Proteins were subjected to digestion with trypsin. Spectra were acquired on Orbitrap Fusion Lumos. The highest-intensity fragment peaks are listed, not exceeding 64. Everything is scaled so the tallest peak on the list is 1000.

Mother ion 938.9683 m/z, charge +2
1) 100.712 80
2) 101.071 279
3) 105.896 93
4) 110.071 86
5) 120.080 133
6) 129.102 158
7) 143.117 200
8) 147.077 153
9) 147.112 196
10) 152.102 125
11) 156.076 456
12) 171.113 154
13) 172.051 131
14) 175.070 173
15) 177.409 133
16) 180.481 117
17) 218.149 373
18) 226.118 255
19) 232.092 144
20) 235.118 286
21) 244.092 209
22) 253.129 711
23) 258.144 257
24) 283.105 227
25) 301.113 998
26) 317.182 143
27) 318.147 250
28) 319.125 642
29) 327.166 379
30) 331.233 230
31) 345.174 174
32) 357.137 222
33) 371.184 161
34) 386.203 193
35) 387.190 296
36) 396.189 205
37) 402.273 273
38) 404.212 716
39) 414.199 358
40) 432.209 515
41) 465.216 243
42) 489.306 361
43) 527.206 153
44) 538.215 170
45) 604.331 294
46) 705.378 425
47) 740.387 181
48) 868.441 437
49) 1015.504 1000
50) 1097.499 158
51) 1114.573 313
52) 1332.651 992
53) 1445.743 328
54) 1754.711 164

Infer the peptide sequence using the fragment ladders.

The precursor ion (m/z 938.9683, charge 2+) has a neutral mass of 1875.922 Da.

Take water plus a proton (19.018) as the start and read the y series from the C-terminus:
y1 147.112: +128.094 = K
y2 218.149: +71.037 = A
y3 331.233: +113.084 = L/I
y4 402.273: +71.040 = A
y5 489.306: +87.033 = S
y6 604.331: +115.025 = D
y7 705.378: +101.047 = T
y8 868.441: +163.063 = Y
y9 1015.504: +147.063 = F
y10 1114.573: +99.069 = V
y12 1332.651: +218.078 = maybe A + M(+15.99), or M + S; order not shown
y13 1445.743: +113.092 = L/I
Step from the final y ion to the whole peptide (MH+): 431.19 = an unresolved gap

b ladder from the N-terminus, baseline proton = 1.007:
b2 175.070: +174.063 = a gap consistent with S + S
b4 319.125: +144.055 = maybe G + S; order not shown
b5 432.209: +113.084 = L/I

What the steps support is (174.063 Da)(144.055 Da)LL(218.078 Da)VFYTDSALAK; they leave the rest open. L stands for leucine or isoleucine, which have the same mass.

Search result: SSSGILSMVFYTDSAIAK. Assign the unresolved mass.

SS accounts for the 174.063 gap (calc. 174.064).
SG accounts for the 144.055 gap (calc. 144.053).
SM accounts for the 218.078 gap (calc. 218.073).
Whole peptide: calculated 1875.929 Da, measured 1875.922.

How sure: 0.99
Interpreted peaks: 1015.50 -> y9, 301.11 -> b4-H2O, 1332.65 -> y12, 404.21 -> a5, 319.13 -> b4, 432.21 -> b5, 868.44 -> y8, 705.38 -> y7, 218.15 -> y2, 489.31 -> y5, 414.20 -> b5-H2O, 1445.74 -> y13, 1114.57 -> y10, 387.19 -> int. DSAI, 604.33 -> y6, 402.27 -> y4, 258.14 -> int. SGI, 318.15 -> int. SMV, 465.22 -> int. SMVF, 331.23 -> y3, 244.09 -> b3-H2O, 143.12 -> int. GI-CO, 147.11 -> y1, 345.17 -> int. SSGI, 175.07 -> b2, 129.10 -> y1-H2O, 171.11 -> int. GI, 147.08 -> a2, 232.09 -> int. SSG, 120.08 -> imm F